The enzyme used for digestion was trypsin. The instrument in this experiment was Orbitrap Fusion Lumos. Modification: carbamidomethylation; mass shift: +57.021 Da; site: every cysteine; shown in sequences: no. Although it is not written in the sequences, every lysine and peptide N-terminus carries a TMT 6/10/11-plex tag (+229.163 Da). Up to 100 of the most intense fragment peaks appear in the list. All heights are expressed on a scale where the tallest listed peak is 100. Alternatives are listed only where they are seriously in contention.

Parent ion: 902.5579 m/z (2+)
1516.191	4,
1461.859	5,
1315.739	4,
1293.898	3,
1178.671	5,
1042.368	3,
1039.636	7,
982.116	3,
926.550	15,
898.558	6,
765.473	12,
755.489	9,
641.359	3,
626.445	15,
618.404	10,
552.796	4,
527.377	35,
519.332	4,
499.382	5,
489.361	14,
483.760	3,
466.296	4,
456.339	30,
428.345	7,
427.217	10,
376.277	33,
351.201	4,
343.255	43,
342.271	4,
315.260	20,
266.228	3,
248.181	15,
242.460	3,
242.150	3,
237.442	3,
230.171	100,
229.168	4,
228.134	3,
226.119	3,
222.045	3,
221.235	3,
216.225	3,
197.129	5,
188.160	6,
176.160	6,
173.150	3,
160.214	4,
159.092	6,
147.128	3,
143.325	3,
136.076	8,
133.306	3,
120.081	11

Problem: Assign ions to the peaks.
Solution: 376.277 (y1 +K), 489.361 (y2 +I), 618.404 (y3 +E), 765.473 (y4 +F), 1178.671 (y8), 1461.859 (y11 +LAV), 343.255 (b1 +L), 456.339 (b2 +L), 527.377 (b3 +A), 626.445 (b4 +V), 755.489 (b5 +E), 926.550 (b7 +GN), 1039.636 (b8 +L), 1315.739 (b10 +FE), 315.260 (a1), 428.345 (a2), 499.382 (a3), 898.558 (a7), 228.134 (int. NL), 120.081 (imm(F)), 230.171 (cleaved tag)

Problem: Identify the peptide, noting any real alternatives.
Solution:
1. LLAVEGNLFEIK (very strong, 99%)

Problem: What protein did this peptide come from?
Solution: Leucine-rich repeat-containing protein 57 (Lrrc57, Q9D1G5), residues 205 to 216.

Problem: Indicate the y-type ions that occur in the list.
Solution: y1, y2, y3, y4, y8 and y11.